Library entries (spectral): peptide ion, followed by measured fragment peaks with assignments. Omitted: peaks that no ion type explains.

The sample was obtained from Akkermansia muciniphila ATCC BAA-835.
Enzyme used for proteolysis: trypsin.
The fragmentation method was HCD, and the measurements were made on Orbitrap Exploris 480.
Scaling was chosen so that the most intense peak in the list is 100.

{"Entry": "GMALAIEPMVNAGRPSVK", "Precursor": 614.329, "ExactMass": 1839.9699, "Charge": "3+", "peak_mz": [129.102, 147.113, 157.133, 161.074, 185.128, 189.069, 201.105, 215.139, 229.098, 243.133, 256.165, 260.106, 314.171, 328.168, 373.190, 416.230, 444.224, 569.809, 578.319, 608.320, 633.835, 642.842, 699.385, 714.427, 734.901, 826.959, 828.468, 927.538, 1058.576, 1155.631, 1284.674], "ab": [26, 6, 22, 24, 24, 34, 5, 6, 8, 6, 9, 37, 5, 7, 6, 5, 7, 5, 100, 5, 29, 17, 14, 9, 26, 5, 28, 17, 7, 49, 10], "ion": ["y1-H2O", "y1", "AL-CO internal", "a2", "AL internal", "b2", "PM-CO internal", "IE-CO internal", "PM internal", "IE internal", "ALA internal", "b3", "AIE internal", "PMV internal", "b4", "a5", "b5", "y11-NH3^2", "y11^2", "p-H2O^3", "y12-H2O^2", "y12^2", "y13^2", "y7", "y14^2", "y16^2", "y8", "y9", "y10", "y11", "y12"]}
ID confidence: secure

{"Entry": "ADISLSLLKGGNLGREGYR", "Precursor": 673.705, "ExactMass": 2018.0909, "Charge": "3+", "peak_mz": [136.075, 159.076, 173.128, 175.119, 183.113, 187.071, 201.123, 229.118, 300.155, 369.177, 387.187, 395.205, 482.260, 539.773, 573.988, 603.821, 611.683, 650.026, 650.360, 660.363, 667.698, 716.904, 751.417, 751.913, 760.421, 808.451, 816.962, 851.468, 851.966, 860.480, 917.024, 974.532, 1061.511], "ab": [16, 5, 6, 10, 11, 9, 31, 8, 9, 22, 15, 5, 6, 28, 23, 33, 23, 7, 12, 42, 8, 30, 5, 8, 100, 5, 44, 7, 9, 93, 14, 6, 5], "ion": ["Imm-Y", "a2", "IS-CO internal", "y1", "IS-H2O internal", "b2", "IS internal", "DI internal", "b3", "b4-H2O", "b4", "y3", "b5-H2O", "y10^2", "y16^3", "y11^2", "y17^3", "y18^3", "y18^3 iso1", "y12^2", "p-H2O^3", "y13^2", "y14-H2O^2", "y14-NH3^2", "y14^2", "y15-NH3^2", "y15^2", "y16-H2O^2", "y16-NH3^2", "y16^2", "y17^2", "y18^2", "y10-NH3"]}
ID confidence: secure